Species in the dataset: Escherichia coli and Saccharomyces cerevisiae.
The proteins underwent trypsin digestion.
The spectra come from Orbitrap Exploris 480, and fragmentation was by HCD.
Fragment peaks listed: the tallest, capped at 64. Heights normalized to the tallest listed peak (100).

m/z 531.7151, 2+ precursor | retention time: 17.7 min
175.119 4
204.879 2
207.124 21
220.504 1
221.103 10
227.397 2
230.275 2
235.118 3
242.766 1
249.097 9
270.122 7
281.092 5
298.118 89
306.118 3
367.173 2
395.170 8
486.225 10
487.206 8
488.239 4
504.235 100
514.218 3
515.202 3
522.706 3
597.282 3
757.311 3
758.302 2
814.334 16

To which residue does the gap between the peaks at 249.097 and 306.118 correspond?
Difference 57.021, in line with glycine (G) (residue mass 57.021).

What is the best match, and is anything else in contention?
[Gln->pyro-Glu]-QHGC[Carbamidomethyl]C[Carbamidomethyl]YVR
Probability: 99%

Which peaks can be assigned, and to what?
y1 = 175.119, y4 = 597.282, y5 = 757.311, y6 = 814.334, b2 = 249.097, b3 = 306.118, a2 = 221.103, precursor-18^2 = 522.706